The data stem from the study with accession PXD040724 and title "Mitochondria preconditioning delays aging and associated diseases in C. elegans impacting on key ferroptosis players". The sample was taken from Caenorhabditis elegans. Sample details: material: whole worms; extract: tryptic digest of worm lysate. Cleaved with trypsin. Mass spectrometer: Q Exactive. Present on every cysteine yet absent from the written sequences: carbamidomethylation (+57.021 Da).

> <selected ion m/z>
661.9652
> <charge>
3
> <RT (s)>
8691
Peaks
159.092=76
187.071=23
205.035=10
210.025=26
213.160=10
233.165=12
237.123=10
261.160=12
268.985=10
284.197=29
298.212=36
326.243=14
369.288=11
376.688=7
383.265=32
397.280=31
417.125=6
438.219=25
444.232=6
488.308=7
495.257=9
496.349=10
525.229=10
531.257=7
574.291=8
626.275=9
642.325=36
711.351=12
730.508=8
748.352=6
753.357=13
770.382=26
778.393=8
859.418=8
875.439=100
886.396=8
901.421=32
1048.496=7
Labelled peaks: y4 = 495.257, y5 +F = 642.325, y6 +Q = 770.382, y7 +M = 901.421, y8 +F = 1048.496, y6-NH3 = 753.357, y6-H2O^2 = 376.688, b6-H2O = 525.229, b7-H2O = 626.275
Best hit: EAGEGVTYEFMQFSNFK (90%)
Mods: none | Calculated monoisotopic mass: 1982.8720 Da | Bond coverage: 5 of 16 | Taxon: Caenorhabditis elegans